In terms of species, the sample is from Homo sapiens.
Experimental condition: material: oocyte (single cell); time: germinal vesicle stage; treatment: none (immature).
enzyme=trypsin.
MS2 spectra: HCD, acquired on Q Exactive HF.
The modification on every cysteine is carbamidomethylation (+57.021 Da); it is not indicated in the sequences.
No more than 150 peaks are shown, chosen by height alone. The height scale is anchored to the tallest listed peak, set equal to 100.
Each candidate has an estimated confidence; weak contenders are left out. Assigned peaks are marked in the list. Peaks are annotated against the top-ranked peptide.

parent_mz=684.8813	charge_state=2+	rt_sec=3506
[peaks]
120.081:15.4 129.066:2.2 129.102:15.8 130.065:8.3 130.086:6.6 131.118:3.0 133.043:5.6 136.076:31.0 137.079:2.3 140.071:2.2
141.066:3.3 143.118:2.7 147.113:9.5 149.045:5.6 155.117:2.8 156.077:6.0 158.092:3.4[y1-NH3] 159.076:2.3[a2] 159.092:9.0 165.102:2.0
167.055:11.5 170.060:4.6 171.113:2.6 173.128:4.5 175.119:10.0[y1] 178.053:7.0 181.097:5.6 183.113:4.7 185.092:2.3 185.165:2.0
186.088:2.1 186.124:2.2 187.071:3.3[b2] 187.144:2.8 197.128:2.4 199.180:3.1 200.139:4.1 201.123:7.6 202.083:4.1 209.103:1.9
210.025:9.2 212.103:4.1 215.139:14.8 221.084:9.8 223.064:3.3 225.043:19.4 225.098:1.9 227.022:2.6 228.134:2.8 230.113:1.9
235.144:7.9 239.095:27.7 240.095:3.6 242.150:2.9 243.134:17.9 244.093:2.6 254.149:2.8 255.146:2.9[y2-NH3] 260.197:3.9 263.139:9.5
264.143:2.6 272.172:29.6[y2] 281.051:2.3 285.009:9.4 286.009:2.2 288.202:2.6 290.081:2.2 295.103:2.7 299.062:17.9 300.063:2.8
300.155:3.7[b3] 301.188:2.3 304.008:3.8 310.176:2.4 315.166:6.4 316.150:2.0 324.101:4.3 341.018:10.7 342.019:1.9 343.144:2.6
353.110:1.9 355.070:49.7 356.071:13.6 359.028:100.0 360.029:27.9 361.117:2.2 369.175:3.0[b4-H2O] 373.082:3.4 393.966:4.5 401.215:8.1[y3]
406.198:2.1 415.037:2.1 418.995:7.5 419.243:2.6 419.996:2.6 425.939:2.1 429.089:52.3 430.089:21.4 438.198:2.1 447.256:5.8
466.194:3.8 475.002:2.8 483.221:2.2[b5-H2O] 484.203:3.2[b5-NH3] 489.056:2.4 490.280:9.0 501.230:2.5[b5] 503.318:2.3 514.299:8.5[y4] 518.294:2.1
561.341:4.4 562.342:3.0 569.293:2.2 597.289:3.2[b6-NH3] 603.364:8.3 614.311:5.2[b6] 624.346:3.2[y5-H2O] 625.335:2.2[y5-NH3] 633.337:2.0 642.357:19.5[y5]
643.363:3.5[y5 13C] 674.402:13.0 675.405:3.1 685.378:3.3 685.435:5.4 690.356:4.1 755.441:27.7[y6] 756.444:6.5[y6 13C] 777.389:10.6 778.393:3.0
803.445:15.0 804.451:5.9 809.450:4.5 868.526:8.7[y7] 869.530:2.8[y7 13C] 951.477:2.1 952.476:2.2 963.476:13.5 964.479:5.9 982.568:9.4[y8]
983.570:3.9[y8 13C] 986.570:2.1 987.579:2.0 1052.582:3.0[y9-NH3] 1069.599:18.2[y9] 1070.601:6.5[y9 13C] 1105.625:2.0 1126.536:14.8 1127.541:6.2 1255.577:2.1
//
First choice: ADISNLLQIEPR
Conf.: secure
Modifications: none
Chemical formula: C59H101N17O20
Theoretical neutral mass: 1367.7409 Da
Cleavages seen: 10 of 11
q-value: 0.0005
From protein: Mitochondrial import receptor subunit TOM34 (TOMM34, Q15785)
Organism: Homo sapiens
Residues the ladder does not order: A1-D2